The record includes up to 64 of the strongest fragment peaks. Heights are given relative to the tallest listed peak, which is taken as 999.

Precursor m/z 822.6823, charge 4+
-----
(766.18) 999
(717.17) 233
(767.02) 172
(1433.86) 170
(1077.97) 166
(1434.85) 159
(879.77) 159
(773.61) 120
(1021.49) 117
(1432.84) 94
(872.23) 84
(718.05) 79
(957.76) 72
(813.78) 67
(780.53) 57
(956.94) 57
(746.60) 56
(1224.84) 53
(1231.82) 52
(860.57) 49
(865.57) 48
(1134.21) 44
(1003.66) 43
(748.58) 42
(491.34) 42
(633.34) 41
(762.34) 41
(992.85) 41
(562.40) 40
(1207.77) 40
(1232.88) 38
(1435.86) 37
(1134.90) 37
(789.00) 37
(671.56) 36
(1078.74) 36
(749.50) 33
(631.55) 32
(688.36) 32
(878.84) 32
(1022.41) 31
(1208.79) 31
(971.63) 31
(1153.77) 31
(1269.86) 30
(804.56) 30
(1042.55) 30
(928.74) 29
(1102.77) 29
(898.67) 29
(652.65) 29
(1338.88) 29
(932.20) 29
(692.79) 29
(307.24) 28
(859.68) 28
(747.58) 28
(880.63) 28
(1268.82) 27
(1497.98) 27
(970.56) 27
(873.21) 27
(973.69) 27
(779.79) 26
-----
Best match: TAAFLFEPIQGEAGIVIPPEGFLQEAAAIC(cam)K [90%]
Chemical formula: C152H235N35O44S | Explained intensity: 50% | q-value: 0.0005 | Protein match: Ornithine aminotransferase (rocD, P38021) | Position in protein: 190-220 | Measured neutral mass: 3286.700 Da | Termini: one end was not made by the enzyme | Residues the ladder does not order: T1-E7, P8-E12, A13-G14, V16-I17, P19-E20, G21-F22, L23-A26, A28-I29, C30-K31
Annotated peaks: 307.24 is y2 | 491.34 is y4 | 562.40 is y5 | 717.17 is b14^2 | 766.18 is y14^2 | 773.61 is b15^2 | 780.53 is b7 | 872.23 is y16^2 | 879.77 is b17^2 | 992.85 is y19^2 | 1003.66 is y9 | 1134.21 is b22-H2O^2 | 1207.77 is y11 | 1208.79 is y11+i | 1432.84 is b14 | 1433.86 is y13

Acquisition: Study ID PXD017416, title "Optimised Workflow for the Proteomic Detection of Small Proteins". The analysed material came from Bacillus subtilis subsp. subtilis str. 168. Sample details: strain: 168 trp+; material: cells; extract: trypsin digest; method: LTQ Orbitrap Elite, CID. enzyme=trypsin. The data were collected using CID fragmentation. Low-resolution MS/MS; allow 0.5 m/z on fragment masses.